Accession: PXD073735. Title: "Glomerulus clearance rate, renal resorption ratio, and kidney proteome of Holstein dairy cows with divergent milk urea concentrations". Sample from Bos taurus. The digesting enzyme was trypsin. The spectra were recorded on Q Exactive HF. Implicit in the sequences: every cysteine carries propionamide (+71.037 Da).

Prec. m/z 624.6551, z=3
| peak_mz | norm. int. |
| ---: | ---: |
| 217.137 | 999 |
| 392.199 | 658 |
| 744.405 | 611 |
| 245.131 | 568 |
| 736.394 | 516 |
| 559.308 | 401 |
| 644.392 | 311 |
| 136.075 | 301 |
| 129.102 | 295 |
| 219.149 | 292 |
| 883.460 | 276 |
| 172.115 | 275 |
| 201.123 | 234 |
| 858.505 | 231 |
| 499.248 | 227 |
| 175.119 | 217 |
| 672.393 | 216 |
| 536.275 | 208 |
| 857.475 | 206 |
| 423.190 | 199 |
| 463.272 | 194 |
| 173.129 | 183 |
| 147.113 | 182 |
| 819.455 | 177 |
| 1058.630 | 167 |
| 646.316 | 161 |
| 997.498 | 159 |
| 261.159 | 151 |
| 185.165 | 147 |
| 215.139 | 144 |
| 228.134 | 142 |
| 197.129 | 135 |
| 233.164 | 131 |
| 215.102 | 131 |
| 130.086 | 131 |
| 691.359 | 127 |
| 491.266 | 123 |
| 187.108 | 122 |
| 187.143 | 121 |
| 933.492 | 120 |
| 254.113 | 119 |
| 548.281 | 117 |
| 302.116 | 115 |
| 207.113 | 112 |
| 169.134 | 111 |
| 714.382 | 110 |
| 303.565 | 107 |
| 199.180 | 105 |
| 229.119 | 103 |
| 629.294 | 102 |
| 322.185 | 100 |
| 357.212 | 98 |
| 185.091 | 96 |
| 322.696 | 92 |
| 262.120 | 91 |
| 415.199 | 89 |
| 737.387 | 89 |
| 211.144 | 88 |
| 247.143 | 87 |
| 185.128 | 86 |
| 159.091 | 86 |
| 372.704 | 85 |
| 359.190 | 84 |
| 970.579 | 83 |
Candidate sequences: {"MIFVPSSLNFLSLM(ox)EK": "90%"}
Error: -7.4 ppm
Explained intensity: 47%
Cleavages seen: 9 of 15
Protein's organism: Bos taurus
Fragment matches:
ion	m/z
y1	147.113
y3	423.190
y4	536.275
y6	736.394
y7	883.460
y8	997.498
y8(2+)	499.248
y12(2+)	691.359
b2	245.131
b3	392.199
b4	491.266
y1-H2O	129.102
y1-NH3	130.086
y3-CH4SO	359.190
y5-CH4SO	559.308
y6-CH4SO	672.393
y7-CH4SO	819.455
a2	217.137
a4	463.272
int(PSSLNF)	646.316